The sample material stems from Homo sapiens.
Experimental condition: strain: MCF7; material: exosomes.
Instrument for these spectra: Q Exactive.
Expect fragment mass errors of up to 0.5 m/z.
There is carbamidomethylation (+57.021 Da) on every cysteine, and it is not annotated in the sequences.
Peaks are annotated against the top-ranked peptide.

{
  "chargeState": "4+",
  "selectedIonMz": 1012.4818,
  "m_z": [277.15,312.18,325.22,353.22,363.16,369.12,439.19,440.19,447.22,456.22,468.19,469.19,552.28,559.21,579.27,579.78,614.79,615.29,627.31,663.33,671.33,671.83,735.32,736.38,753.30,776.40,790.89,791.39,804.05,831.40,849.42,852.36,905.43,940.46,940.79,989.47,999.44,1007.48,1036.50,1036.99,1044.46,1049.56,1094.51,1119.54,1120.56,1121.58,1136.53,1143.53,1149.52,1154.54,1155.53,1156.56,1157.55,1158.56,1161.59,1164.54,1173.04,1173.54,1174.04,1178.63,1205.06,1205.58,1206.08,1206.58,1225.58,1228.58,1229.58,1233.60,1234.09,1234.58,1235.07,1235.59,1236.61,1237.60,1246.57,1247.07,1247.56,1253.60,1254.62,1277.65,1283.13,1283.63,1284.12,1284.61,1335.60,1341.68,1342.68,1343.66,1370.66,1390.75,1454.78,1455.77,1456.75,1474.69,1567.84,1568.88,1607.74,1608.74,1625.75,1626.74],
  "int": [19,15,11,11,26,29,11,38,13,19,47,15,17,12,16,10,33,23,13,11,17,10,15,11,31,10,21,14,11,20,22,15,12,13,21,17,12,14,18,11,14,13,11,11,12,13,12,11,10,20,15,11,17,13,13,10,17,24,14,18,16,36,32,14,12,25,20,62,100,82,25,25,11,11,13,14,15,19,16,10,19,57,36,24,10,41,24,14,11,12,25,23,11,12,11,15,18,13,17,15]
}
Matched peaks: -
Assignment: unknown
Observed mass: 4045.898 Da